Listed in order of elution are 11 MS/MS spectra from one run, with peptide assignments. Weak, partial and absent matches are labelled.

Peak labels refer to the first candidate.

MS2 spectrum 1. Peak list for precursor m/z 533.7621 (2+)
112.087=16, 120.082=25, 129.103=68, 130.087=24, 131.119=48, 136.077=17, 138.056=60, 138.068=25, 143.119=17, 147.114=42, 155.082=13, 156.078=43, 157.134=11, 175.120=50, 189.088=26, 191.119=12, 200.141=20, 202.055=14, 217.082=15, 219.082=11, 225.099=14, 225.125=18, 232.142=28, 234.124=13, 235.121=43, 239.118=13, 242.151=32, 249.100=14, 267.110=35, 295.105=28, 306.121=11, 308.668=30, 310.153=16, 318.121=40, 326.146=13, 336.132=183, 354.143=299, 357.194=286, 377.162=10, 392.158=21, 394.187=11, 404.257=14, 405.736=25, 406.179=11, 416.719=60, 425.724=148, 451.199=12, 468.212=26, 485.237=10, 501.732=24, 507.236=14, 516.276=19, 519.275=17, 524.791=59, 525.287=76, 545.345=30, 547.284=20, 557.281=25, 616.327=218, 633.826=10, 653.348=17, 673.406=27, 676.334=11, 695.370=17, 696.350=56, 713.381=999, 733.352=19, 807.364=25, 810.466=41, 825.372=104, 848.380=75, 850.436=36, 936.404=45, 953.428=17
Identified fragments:
y1 +R	175.120
y2 +G	232.142
y4 +LC[Propionamide]	519.275
y5 +P	616.327
y5 2+	308.668
y6 +P	713.381
y6 2+	357.194
y7 +H	850.436
y7 2+	425.724
b2 +SE	217.082
b3 +H	354.143
b4 +P	451.199
y6-NH3	696.350
b3-H2O	336.132
a2	189.088
a3	326.146
internal-HP	235.121
internal-EH-H2O	249.100
internal-EH	267.110
imm(R-NH3)	112.087
Peptide: SEHPPLC[Propionamide]GR, 0.70

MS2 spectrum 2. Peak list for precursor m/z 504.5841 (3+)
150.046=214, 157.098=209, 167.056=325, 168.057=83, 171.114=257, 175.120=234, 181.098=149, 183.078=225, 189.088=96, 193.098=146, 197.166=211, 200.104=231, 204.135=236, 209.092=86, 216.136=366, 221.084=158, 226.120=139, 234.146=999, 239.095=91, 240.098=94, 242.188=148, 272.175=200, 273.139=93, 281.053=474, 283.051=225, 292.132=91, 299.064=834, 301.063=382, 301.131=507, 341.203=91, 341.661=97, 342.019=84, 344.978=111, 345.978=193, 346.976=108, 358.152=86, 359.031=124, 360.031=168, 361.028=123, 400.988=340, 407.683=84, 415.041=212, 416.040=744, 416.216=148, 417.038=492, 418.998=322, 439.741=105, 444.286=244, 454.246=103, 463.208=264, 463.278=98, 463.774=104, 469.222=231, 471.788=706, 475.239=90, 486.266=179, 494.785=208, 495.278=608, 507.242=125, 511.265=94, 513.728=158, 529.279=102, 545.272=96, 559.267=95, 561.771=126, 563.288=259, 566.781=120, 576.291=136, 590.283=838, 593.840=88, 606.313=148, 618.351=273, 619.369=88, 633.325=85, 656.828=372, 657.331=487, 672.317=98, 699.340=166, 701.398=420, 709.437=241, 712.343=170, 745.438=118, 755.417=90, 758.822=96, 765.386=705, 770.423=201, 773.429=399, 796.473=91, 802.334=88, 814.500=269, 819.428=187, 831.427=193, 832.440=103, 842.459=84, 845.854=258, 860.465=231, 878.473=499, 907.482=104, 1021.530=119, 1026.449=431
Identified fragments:
y1 +R	175.120
y2 +P	272.175
y4 +EQ	529.279
y5 +Q	657.331
y6 +L	770.423
y7 +H	907.482
y7 2+	454.246
y8 +N	1021.530
y8 2+	511.265
y10 2+ +YQ	656.828
b2 +AQ	200.104
y9-NH3 2+	566.781
y11-NH3 2+	712.343
b2-NH3	183.078
Peptide: AQYQNHLQEQPR, 0.90

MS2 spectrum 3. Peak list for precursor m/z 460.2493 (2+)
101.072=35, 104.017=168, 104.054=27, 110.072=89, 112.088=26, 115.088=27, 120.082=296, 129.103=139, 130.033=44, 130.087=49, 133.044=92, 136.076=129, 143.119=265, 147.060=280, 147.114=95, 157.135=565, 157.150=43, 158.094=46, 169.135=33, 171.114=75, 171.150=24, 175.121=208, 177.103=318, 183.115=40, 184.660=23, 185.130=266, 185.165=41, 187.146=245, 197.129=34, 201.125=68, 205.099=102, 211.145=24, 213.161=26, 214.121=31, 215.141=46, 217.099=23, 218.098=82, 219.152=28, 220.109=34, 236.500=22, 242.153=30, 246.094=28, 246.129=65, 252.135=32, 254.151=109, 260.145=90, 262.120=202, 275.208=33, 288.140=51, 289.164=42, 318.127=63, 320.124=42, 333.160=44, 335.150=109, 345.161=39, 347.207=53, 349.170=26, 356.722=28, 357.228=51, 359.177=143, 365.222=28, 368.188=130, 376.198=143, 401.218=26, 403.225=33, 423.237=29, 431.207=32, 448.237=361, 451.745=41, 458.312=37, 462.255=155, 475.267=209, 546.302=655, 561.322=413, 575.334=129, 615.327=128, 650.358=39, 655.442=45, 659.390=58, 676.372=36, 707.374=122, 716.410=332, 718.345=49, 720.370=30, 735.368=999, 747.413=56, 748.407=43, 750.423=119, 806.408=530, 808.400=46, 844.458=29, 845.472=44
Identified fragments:
y1 +R	175.121
y2 +C[Carbamidomethyl]	335.150
y3 +L	448.237
y4 +L	561.322
y5 +C[Propionamide]	735.368
y5 2+	368.188
y6 +A	806.408
b2 +LA	185.130
b3 +C[Propionamide]	359.177
y1-NH3	158.094
y2-NH3	318.127
y3-NH3	431.207
y5-NH3	718.345
a2	157.135
imm(R-NH3)	112.088
imm(C(cam))	133.044
Peptide: LAC[Propionamide]LLC[Carbamidomethyl]R, 0.90

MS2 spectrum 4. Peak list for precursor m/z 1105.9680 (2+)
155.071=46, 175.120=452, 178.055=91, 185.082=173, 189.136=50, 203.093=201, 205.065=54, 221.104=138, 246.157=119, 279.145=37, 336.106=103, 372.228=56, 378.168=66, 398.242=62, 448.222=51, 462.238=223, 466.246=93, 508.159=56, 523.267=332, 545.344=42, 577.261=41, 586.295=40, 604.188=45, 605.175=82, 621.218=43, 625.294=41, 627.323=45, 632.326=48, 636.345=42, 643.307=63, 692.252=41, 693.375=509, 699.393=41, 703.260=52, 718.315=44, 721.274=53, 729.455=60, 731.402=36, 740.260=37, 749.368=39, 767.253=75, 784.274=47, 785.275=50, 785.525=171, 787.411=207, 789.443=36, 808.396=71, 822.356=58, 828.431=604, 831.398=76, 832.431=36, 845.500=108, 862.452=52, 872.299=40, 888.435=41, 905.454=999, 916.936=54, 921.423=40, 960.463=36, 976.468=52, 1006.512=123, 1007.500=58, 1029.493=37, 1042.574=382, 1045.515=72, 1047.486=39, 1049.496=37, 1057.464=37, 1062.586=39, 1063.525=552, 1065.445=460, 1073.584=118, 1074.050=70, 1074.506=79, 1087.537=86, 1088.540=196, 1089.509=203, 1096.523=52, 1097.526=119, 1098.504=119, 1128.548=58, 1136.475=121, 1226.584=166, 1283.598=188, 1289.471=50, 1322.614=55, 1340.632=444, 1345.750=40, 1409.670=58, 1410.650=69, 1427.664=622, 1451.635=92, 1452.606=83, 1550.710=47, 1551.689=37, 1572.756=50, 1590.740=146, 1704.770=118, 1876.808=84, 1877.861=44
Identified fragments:
y1 +R[Methyl]	189.136
y2 +G	246.157
y4 +GY	466.246
y5 +G	523.267
y6 +L	636.345
y7 +G	693.375
y8 +D	808.396
y9 +P	905.454
y10 +T	1006.512
y11 +G	1063.525
y12 +Y	1226.584
y13 +G	1283.598
y14 +G	1340.632
y15 +S	1427.664
y16 +Y	1590.740
y17 +N	1704.770
b2 +M[Oxidation]G	205.065
b3 +M	336.106
b6 +GNN	621.218
b7 +Y	784.274
y9-NH3	888.435
y11-H2O	1045.515
y14-H2O	1322.614
y15-H2O	1409.670
y15-NH3	1410.650
b6-NH3	604.188
b7-NH3	767.253
b13-NH3	1289.471
Peptide: M[Oxidation]GMGNNYSGGYGTPDGLGGYGR[Methyl], 0.70 / MGM[Oxidation]GNNYSGGYGTPDGLGGYGR[Methyl], 0.20
Localization is not certain.

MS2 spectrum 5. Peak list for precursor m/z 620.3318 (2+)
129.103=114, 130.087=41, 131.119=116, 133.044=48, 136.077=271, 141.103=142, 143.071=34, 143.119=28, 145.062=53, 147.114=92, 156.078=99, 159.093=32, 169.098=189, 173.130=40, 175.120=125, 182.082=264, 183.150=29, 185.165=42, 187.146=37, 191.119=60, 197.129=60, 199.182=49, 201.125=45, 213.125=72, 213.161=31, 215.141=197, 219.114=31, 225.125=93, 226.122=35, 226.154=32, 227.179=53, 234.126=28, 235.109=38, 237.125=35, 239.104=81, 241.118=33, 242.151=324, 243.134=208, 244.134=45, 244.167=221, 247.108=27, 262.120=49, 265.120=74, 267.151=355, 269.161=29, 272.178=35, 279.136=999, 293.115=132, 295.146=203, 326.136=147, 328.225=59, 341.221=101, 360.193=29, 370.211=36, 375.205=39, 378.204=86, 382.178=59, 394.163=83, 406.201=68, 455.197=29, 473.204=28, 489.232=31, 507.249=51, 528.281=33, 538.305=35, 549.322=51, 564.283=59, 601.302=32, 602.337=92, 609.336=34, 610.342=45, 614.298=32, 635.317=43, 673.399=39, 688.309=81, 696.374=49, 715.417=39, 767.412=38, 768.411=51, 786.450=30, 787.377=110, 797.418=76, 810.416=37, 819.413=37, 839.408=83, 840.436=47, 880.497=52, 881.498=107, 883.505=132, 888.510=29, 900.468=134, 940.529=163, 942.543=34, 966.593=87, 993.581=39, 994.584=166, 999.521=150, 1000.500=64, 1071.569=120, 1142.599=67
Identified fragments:
y1 +R	175.120
y6	602.337
y7 +L	715.417
y8 +A	786.450
y9 +P	883.505
y10 +G	940.529
y11 +M	1071.569
y12 +A	1142.599
b2 +PA	169.098
y5-NH3	528.281
a2	141.103
Peptide: PAMGPALGAGIER, 0.90

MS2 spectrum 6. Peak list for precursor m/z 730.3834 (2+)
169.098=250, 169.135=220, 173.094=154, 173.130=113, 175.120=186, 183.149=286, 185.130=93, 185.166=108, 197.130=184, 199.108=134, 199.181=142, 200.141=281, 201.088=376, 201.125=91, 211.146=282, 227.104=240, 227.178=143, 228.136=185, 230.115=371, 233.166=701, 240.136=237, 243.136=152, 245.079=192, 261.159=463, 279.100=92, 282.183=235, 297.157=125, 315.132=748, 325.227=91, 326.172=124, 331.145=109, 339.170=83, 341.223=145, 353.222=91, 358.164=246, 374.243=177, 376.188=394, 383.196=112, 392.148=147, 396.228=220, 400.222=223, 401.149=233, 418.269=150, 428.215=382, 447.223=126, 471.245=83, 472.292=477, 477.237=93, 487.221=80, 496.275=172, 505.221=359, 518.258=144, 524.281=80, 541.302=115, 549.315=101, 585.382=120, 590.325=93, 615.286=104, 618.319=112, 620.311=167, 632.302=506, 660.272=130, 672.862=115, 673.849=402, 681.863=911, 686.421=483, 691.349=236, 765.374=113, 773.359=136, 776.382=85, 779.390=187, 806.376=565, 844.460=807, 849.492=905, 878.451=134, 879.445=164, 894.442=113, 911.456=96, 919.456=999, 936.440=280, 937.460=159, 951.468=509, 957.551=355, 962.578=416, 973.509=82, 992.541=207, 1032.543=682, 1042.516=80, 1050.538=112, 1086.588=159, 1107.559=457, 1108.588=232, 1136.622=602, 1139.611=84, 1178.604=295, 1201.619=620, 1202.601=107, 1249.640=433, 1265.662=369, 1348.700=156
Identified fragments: no ion series assigned
Peptide: unassigned

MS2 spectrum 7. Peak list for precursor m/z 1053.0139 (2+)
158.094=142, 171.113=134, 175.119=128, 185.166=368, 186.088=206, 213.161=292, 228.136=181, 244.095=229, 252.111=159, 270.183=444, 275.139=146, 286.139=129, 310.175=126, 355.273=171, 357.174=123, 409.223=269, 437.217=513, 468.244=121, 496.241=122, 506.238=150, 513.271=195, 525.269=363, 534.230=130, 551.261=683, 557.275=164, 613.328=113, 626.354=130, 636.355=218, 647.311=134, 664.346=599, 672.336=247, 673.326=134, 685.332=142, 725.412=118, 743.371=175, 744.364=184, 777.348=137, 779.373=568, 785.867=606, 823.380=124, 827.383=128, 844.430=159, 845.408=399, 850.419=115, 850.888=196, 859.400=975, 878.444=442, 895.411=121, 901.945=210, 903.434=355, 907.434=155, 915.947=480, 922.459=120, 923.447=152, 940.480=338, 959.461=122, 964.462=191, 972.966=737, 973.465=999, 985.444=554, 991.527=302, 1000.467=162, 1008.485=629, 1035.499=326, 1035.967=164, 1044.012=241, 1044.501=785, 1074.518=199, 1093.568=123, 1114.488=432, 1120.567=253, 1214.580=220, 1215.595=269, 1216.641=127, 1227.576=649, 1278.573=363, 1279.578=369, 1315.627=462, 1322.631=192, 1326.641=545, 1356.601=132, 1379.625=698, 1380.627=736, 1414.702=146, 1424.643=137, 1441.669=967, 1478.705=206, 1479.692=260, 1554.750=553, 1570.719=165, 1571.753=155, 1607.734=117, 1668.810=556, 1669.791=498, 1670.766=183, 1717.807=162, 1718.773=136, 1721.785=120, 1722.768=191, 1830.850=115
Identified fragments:
y2 +YK	310.175
y4 +SA	468.244
y5 +G	525.269
y6 +F	672.336
y7 +A	743.371
y8 +T	844.430
y9 +E	973.465
y10 +T	1074.518
y12 +GM[Oxidation]	1278.573
y13 +T	1379.625
y14 +V	1478.705
y16 +DQ	1721.785
b2 +IV	213.161
b3 +G	270.183
b6 +LDQ	626.354
b7 +V	725.412
y8-NH3	827.383
y12-CH4SO	1214.580
y13-CH4SO	1315.627
b14-H2O	1414.702
a2	185.166
parent-NH3 2+	1044.012
y12 iso1	1279.578
y13 iso1	1380.627
Peptide: IVGLDQVTGM[Oxidation]TETAFGSAYK picked at isotope +1, 0.40 / IVGLDQ[Deamidated]VTGM[Oxidation]TETAFGSAYK, 0.25
Deamidation and a 13C precursor both add about 1 Da.

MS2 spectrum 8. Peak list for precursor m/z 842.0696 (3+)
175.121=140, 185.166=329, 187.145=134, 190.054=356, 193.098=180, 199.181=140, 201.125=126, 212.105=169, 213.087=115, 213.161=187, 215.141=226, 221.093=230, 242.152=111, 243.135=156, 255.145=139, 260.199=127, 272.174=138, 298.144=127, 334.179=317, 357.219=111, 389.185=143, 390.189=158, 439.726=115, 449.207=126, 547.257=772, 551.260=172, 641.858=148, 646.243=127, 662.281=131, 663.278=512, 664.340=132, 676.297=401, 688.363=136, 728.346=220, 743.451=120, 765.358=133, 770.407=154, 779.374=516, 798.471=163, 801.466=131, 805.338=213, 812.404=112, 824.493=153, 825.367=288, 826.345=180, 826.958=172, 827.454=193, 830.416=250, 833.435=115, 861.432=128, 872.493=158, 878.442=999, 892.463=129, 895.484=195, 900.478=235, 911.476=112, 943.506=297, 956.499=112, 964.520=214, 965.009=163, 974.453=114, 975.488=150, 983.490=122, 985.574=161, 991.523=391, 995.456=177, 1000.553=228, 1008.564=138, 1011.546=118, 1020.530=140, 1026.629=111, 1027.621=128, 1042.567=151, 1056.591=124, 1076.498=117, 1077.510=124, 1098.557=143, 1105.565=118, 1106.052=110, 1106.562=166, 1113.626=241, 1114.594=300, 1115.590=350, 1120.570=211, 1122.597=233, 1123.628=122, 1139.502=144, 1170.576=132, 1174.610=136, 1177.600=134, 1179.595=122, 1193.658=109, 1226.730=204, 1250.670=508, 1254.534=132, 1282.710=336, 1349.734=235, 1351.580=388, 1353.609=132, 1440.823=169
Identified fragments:
y4	547.257
y5 +D	662.281
y8 +GIY	995.456
y10 +GS	1139.502
y11 +D	1254.534
y12 +P	1351.580
y12 2+	676.297
b2 +VL	213.161
b8	830.416
b9 +I	943.506
b10 +V	1042.567
b8-H2O	812.404
a2	185.166
Peptide: VLEC[Carbamidomethyl]LASGIVMPDGSGIYDPC[Carbamidomethyl]E[Methyl]K, 0.35

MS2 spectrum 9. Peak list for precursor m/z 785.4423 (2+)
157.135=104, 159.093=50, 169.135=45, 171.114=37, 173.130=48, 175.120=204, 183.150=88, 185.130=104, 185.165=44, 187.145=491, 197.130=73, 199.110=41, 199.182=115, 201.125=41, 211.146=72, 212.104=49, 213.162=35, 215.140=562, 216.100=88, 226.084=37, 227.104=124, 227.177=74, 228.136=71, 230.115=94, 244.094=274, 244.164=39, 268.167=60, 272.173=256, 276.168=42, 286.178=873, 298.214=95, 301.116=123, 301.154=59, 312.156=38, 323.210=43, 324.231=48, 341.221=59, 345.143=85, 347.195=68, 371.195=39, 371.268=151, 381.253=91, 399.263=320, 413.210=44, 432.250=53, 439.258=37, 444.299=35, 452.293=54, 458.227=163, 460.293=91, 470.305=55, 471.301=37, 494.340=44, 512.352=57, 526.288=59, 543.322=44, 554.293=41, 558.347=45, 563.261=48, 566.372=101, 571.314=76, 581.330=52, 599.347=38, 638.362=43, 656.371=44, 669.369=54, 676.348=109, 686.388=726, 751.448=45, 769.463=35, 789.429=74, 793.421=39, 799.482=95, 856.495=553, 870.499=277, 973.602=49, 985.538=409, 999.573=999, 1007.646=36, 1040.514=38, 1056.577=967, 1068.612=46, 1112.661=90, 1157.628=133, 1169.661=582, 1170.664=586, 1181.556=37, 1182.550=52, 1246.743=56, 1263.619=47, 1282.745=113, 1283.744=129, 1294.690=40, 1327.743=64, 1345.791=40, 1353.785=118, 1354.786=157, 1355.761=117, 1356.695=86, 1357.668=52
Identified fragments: no ion series assigned
Peptide: unidentified

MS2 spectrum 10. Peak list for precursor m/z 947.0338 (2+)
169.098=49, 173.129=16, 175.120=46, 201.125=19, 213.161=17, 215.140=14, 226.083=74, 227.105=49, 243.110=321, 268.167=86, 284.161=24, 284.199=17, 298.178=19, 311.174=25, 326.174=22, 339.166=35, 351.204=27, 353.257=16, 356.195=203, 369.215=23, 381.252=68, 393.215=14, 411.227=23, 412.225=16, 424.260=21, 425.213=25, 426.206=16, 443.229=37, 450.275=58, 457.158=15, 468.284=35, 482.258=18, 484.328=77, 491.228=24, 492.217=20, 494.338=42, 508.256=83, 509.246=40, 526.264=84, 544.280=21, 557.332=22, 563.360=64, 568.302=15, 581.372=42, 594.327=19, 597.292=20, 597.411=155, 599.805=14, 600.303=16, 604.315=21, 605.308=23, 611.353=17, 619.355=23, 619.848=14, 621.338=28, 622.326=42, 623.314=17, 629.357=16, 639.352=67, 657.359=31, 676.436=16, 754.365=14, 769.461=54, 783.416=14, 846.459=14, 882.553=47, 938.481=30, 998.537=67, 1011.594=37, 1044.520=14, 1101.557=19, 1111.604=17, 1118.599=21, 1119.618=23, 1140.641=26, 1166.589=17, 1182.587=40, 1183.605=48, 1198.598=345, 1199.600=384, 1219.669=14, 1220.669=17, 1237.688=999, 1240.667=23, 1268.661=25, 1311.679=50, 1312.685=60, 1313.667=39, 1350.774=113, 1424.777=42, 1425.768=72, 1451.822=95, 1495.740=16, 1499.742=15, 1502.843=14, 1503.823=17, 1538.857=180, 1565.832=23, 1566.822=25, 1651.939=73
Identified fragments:
y1 +R	175.120
y9	1044.520
y10 +G	1101.557
y11 +P	1198.598
y11 2+	599.805
y12 +L	1311.679
y13 +L	1424.777
y16 2+ +PAV	846.459
b2 +SL	201.125
b3 +P	298.178
b4 +A	369.215
b5 +V	468.284
b6 +L	581.372
b4-H2O	351.204
b5-H2O	450.275
b6-H2O	563.360
b7-H2O	676.436
a2	173.129
y11 2+ iso1	600.303
y11 iso1	1199.600
y12 iso1	1312.685
Peptide: SLPAVLLPGGPEVMELNR picked at isotope +1, 0.90

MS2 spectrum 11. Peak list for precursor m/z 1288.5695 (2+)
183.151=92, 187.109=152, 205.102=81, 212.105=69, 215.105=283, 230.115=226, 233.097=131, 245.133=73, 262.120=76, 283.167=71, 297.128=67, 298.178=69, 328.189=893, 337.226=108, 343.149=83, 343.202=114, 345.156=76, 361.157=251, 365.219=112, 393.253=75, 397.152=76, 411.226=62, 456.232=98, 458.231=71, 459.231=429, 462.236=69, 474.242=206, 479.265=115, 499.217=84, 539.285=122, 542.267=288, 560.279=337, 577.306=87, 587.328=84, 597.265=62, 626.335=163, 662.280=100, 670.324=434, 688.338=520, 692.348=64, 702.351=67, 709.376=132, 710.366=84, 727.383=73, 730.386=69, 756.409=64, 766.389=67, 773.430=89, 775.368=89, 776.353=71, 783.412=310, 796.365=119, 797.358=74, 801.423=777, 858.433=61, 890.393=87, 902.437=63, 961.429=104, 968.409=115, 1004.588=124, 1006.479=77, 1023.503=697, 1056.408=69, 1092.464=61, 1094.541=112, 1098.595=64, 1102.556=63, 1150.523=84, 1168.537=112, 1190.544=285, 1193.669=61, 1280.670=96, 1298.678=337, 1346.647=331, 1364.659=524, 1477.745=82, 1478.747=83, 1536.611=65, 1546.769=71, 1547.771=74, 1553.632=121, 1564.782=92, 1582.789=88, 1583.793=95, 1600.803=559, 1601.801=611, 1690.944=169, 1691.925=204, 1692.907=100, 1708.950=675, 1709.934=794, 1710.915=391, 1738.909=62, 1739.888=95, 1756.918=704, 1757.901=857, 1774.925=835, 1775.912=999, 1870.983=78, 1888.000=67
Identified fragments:
y2 +MF	297.128
y9	1023.503
y10 +A	1094.541
b2 +NP	212.105
b5 +TDA	499.217
b6 +Y	662.280
b7 +L	775.368
b8 +D	890.393
b9 +A	961.429
b10 +M	1092.464
b14	1553.632
y9-NH3	1006.479
b14-NH3	1536.611
Peptide: NPTDAYLDAMM[Oxidation]NEAPGPINFTMF, 0.65 / NPTDAYLDAM[Oxidation]MNEAPGPINFTMF, 0.25
Localization is not certain.

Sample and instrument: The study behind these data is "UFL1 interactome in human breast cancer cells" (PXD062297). The sample was prepared from Homo sapiens. Anti-Flag magnetic bead immunoprecipitation from NETN lysates, SDS-PAGE, Coomassie-stained lanes excised, in-gel trypsin digestion, peptides in 0.5% formic acid; nanoLC (EASY-nLC 1000) on Q Exactive Plus. Recorded for this sample: strain: MDA-MB-231; material: cells; genotype: stable expression of Flag-UFL1; treatment: MG132; anti-Flag pull-down of Flag-UFL1; time: 6 h MG132; extract: anti-Flag immunoprecipitate, in-gel tryptic digest. The digest was prepared with trypsin. Dissociation method: HCD.